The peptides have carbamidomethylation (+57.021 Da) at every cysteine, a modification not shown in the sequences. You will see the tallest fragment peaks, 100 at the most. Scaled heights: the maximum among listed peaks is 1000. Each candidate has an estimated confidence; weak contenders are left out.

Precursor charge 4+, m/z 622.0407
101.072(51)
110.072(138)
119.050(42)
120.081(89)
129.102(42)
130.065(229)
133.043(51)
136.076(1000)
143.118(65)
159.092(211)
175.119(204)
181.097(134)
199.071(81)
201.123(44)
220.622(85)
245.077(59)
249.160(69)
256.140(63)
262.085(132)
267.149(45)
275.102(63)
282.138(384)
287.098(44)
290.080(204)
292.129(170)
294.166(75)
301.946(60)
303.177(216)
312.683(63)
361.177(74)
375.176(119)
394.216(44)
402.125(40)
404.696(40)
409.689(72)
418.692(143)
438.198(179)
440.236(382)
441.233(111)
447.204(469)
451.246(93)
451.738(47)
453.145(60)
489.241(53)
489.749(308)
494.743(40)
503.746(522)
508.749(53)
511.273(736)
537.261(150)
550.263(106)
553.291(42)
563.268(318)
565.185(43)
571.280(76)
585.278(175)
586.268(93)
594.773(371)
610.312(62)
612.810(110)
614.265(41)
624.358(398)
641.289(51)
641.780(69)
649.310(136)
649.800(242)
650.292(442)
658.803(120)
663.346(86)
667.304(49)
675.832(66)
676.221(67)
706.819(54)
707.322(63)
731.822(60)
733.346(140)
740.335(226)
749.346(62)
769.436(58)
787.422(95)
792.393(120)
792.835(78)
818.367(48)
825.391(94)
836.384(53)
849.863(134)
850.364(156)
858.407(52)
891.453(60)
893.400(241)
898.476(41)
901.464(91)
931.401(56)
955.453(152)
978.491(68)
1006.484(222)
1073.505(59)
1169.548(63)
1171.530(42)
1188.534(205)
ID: HRGPDWSGLYQN[Deamidated]GDNYLAHQR
Conf.: 99%
Calculated mass: 2484.1319 Da | Error: +0.7 ppm | Backbone bonds with an ion: 17 of 20 | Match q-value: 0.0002 | Measured neutral mass: 2484.134 Da
Annotation:
101.072,immonium Q
110.072,immonium H
136.076,immonium Y
159.092,immonium W
175.119,y1
220.622,y3²⁺
256.140,y4²⁺
282.138,b5²⁺
287.098,GDN internal
292.129,YQ internal
294.166,b2
303.177,y2
312.683,y5²⁺
375.176,b6²⁺
394.216,y6²⁺
402.125,N[Deamidated]GDN internal
409.689,b7-H2O²⁺
418.692,b7²⁺
438.198,b8-H2O²⁺
440.236,y3
447.204,b8²⁺
494.743,b9-H2O²⁺
503.746,b9²⁺
508.749,y8²⁺
511.273,y4
537.261,y9²⁺
563.268,b5
585.278,b10²⁺
594.773,y10²⁺
624.358,y5
649.310,b11²⁺
649.800,y11-H2O²⁺
650.292,y11-NH3²⁺
658.803,y11²⁺
706.819,b12²⁺
707.322,b12²⁺ 13C
731.822,y12-NH3²⁺
740.335,y12²⁺
749.346,b6
787.422,y6
818.367,b7-H2O
825.391,y14²⁺
836.384,b7
849.863,b15²⁺
850.364,b15²⁺ 13C
893.400,b8
901.464,y7
931.401,b16²⁺
978.491,a9
1006.484,b9
1073.505,y9
1169.548,b10
1188.534,y10

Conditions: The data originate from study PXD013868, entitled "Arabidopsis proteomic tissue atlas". Source species: Arabidopsis thaliana. Conditions of this sample: strain: Columbia-0; genotype: wild type. Digestion of the proteins employed trypsin. Tandem mass spectra were obtained on Q Exactive HF by means of HCD fragmentation.